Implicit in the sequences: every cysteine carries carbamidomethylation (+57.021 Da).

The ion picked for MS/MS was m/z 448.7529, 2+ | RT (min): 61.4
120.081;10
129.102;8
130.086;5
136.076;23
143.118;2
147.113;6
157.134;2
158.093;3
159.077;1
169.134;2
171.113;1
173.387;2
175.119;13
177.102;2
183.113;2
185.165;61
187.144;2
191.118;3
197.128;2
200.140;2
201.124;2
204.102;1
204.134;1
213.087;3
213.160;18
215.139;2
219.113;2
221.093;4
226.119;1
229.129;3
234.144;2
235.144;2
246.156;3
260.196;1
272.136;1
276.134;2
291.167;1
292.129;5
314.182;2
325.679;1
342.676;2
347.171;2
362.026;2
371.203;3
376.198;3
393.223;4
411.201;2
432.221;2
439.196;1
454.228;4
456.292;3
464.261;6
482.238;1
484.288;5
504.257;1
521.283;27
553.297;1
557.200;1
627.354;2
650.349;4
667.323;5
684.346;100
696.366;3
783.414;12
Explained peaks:
  175.119 y1
  246.156 y2
  393.223 y3
  464.261 y4
  521.283 y5
  684.346 y6
  342.676 y6^2
  783.414 y7
  213.160 b2
  158.093 y1-NH3
  229.129 y2-NH3
  376.198 y3-NH3
  504.257 y5-NH3
  667.323 y6-NH3
  185.165 a2
  191.118 internal AF-CO
  219.113 internal AF
  221.093 internal YG
  276.134 internal GAF
  292.129 internal YGA
  347.171 internal GAFA
  439.196 internal YGAF
  120.081 imm. F
  136.076 imm. Y
Plausible peptides:
1. IVYGAFAR | confident
Calculated monoisotopic mass: 895.4916 Da | Mass error: -0.4 ppm | Bonds covered: 7 of 7 | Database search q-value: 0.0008 | Precursor neutral mass: 895.491 Da | Order taken from the database: none

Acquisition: Recorded for this sample: organism: human gut microbiota; material: fecal microbes (stool). Proteolysis: trypsin. Spectra were acquired by HCD fragmentation; the instrument was Orbitrap Fusion.